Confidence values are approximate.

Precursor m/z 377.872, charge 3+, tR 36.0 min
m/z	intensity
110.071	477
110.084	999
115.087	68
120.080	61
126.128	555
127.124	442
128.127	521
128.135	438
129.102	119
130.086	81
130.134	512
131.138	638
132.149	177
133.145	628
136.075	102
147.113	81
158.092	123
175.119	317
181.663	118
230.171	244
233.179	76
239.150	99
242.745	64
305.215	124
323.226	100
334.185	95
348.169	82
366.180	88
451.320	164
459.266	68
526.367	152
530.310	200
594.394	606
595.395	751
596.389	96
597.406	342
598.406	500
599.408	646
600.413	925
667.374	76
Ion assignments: 175.119 y1 +R | 459.266 y4 +NGI | 530.310 y5 +A | 667.374 y6 +H | 334.185 y6²⁺ | 366.180 b3 +HLD | 158.092 y1-NH3 | 348.169 b3-H2O | 110.071 imm H
Peptide call: HLDVHANGIR (strong)
PTMs: none | Bond coverage: 5 of 9 | Protein's organism: Mycobacterium tuberculosis | Precursor neutral mass: 1130.594 Da

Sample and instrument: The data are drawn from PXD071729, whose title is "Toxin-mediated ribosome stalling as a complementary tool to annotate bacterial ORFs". Organism(s): Mycobacterium tuberculosis H37Rv. For digestion, trypsin was used. MS instrument: Orbitrap Eclipse.